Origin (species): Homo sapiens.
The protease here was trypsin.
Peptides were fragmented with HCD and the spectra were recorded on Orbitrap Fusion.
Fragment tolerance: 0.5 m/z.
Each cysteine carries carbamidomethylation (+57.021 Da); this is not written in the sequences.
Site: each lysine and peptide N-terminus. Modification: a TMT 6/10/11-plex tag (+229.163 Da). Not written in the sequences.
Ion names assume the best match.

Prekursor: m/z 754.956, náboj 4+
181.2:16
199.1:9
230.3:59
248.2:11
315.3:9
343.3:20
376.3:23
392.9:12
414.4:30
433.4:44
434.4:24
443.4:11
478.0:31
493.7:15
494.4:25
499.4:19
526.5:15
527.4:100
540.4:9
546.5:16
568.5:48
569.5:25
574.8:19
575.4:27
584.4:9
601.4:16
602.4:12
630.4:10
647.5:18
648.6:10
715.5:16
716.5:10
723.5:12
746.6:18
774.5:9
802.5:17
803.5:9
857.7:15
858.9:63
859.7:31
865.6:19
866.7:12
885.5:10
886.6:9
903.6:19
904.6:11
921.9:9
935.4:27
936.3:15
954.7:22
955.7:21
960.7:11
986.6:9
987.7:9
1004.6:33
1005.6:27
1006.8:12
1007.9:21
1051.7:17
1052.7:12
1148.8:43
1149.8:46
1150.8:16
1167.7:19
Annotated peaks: 315.3 (a1), 343.3 (b1), 376.3 (y1), 433.4 (y2), 478.0 (y7^2), 526.5 (y8^2), 546.5 (y3), 601.4 (b4), 630.4 (y4-17), 647.5 (y4), 648.6 (y4 13C), 715.5 (b5), 716.5 (b5 13C), 774.5 (a6), 802.5 (b6), 803.5 (b6 13C), 857.7 (y6), 858.9 (y12^2), 885.5 (b7-18), 903.6 (b7), 904.6 (b7 13C), 935.4 (b14^2), 954.7 (y7), 986.6 (b8-18), 1004.6 (b8), 1005.6 (b8 13C), 1051.7 (y8), 1052.7 (y8 13C), 1148.8 (y9)
Potential peptides:
- IGSNNSTTPTVPLKPPPPLTLGK (prob. 99%)
Calculated monoisotopic mass: 3015.7941 Da; Share of listed intensity explained: 43%; Cleavages seen: 15 of 22; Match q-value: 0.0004; From protein: Integrator complex subunit 12 (INTS12, Q96CB8); Protein positions: 348-370; Stretches of unproven order: G2-N4, P9-V11, P12-K14, P18-L19